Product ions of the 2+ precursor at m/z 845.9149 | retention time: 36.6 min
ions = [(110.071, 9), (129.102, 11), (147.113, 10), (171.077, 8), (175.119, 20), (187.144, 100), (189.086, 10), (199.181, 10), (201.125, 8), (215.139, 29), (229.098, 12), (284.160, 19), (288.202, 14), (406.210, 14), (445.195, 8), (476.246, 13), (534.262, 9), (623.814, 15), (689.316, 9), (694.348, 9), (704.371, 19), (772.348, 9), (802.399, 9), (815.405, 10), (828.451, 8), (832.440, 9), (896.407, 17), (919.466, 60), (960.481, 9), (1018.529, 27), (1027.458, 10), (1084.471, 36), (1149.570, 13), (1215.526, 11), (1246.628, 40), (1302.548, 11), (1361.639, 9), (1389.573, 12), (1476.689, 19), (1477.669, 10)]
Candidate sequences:
#1 TIDDPMVSQGLQC[+57.0215]VK: 0.99
PTMs: carbamidomethylation on C13 | Chemical formula: C70H119N19O25S2 | Calculated mass: 1689.8066 Da | Precursor mass error: +5.1 ppm | From protein: Alpha-2-macroglobulin like 1 (A2ML1, F1MB32) | Residues: 1115-1129 | Taxon: Bos taurus | Observed mass: 1689.815 Da | Order not fixed by the main ion series: T1-I2, G10-L11, C13-V14
Assignments: 187.144 [a2], 919.466 [y8], 1246.628 [y11], 215.139 [b2], 1018.529 [y9], 704.371 [y6], 1476.689 [y13], 623.814 [y11^2], 406.210 [y3], 1149.570 [y10], 229.098 [int(PM)], 129.102 [y1-H2O], 147.113 [y1], 815.405 [y7-NH3], 1027.458 [b10-NH3], 772.348 [b7], 1361.639 [y12], 832.440 [y7], 534.262 [y4], 445.195 [b4]
Looks chimeric with: STLSSMGMSDAFNQSK [z=2] - 189.086 [b2], 476.246 [y4], 694.348 [y6], 896.407 [y8], 1084.471 [y10], 1389.573 [y13]

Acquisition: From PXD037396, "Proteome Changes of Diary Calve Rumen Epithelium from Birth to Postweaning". Organism(s): Bos taurus. Experimental condition: strain: Holstein; material: rumen epithelium. The proteins had been digested by trypsin. Instrument = Q Exactive HF; fragmentation = HCD.